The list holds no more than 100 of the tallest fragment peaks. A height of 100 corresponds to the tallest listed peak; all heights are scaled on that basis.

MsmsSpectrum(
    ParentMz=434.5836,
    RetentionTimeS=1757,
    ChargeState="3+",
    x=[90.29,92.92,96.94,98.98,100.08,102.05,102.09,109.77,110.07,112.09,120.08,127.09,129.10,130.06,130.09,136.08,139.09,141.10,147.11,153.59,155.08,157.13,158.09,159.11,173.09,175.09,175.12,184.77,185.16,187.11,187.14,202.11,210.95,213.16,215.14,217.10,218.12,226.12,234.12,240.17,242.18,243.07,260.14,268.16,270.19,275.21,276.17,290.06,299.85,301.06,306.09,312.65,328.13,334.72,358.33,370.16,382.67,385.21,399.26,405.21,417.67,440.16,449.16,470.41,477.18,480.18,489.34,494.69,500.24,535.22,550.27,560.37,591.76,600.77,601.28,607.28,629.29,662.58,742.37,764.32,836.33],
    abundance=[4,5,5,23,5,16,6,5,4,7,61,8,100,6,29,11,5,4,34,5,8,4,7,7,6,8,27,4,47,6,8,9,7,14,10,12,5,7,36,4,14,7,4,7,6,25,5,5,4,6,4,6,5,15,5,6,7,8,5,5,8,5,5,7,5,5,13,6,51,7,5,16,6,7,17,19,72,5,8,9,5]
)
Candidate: RLDDEIATIKK
Confidence: 0.99
Modifications: none; Molecular formula: C56H100N16O19; Calculated monoisotopic mass: 1300.7351 Da; Precursor error: -4.7 ppm; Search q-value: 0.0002; From protein: HTH HARE-type domain-containing protein (NITMOv2_0042, A0A0K2G697); Precursor neutral mass: 1300.729 Da
Explained peaks: 102.05 is imm E; 112.09 is imm R-NH3; 127.09 is b2-NH3^2; 129.10 is y1-H2O; 130.09 is y1-NH3; 147.11 is y1; 270.19 is b2; 275.21 is y2; 385.21 is b3; 399.26 is IATI internal; 489.34 is y4; 500.24 is b4; 560.37 is y5; 629.29 is b5; 742.37 is b6

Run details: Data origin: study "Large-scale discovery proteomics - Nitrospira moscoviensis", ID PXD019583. The material is from Nitrospira moscoviensis. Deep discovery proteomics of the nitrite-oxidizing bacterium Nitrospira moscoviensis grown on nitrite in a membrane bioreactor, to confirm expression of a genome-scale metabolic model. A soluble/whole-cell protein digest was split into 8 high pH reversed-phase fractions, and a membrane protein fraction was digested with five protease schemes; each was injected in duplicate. Experimental condition: run type: fraction series; strain: M-1; genome: NZ_CP011801.1; material: cells; medium: NOB mineral salts medium with nitrite; setting: membrane bioreactor, steady state; extract: soluble protein fraction, high pH reversed-phase fractionated; fraction: high pH fraction 2. Enzymatic digestion was performed using trypsin. The peptides were measured on Q Exactive.